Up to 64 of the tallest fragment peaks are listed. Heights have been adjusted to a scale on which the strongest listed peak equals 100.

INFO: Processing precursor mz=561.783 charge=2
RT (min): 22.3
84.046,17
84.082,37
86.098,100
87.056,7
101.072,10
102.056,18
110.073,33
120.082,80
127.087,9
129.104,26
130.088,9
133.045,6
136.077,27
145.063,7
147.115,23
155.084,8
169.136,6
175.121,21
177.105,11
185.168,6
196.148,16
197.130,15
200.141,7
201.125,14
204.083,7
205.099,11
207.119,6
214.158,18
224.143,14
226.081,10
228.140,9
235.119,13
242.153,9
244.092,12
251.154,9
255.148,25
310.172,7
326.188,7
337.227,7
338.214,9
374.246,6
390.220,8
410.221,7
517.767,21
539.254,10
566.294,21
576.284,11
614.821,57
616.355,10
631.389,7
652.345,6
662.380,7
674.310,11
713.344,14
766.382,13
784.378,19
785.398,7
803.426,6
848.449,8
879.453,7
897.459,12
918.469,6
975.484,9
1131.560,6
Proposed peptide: FGDGDGTVNLK
Probability: 0.90
Formula: C48H75N13O18
Calculated monoisotopic mass: 1121.5353 Da
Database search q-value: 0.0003
Source protein: Lysosomal phospholipase A and acyltransferase (PLA2G15, Q8NCC3)
Position in protein: 356-366
Residues the ladder does not order: G4-D5, G6-V8, N9-L10
Ion assignments:
84.046,17 (none)
84.082,37 (K-NH3 immonium)
86.098,100 (L/I immonium)
87.056,7 (N immonium)
101.072,10 (none)
102.056,18 (none)
110.073,33 (none)
120.082,80 (F immonium)
127.087,9 (none)
129.104,26 (y(1)-H2O)
130.088,9 (y(1)-NH3)
133.045,6 (none)
136.077,27 (none)
145.063,7 (none)
147.115,23 (y(1))
155.084,8 (none)
169.136,6 (none)
175.121,21 (none)
177.105,11 (a(2))
185.168,6 (none)
196.148,16 (none)
197.130,15 (none)
200.141,7 (none)
201.125,14 (none)
204.083,7 (none)
205.099,11 (b(2))
207.119,6 (none)
214.158,18 (none)
224.143,14 (none)
226.081,10 (none)
228.140,9 (none)
235.119,13 (none)
242.153,9 (none)
244.092,12 (none)
251.154,9 (none)
255.148,25 (none)
310.172,7 (none)
326.188,7 (none)
337.227,7 (none)
338.214,9 (none)
374.246,6 (y(3))
390.220,8 (none)
410.221,7 (none)
517.767,21 (none)
539.254,10 (none)
566.294,21 (none)
576.284,11 (none)
614.821,57 (none)
616.355,10 (none)
631.389,7 (y(6))
652.345,6 (none)
662.380,7 (none)
674.310,11 (none)
713.344,14 (none)
766.382,13 (none)
784.378,19 (none)
785.398,7 (none)
803.426,6 (y(8))
848.449,8 (none)
879.453,7 (none)
897.459,12 (none)
918.469,6 (y(9))
975.484,9 (y(10))
1131.560,6 (none)

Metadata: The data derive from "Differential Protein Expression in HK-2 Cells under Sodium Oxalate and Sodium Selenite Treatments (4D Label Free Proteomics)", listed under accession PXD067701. Derived from Homo sapiens. Protein digestion was performed with trypsin. Spectra were acquired by HCD fragmentation; the instrument was Q Exactive.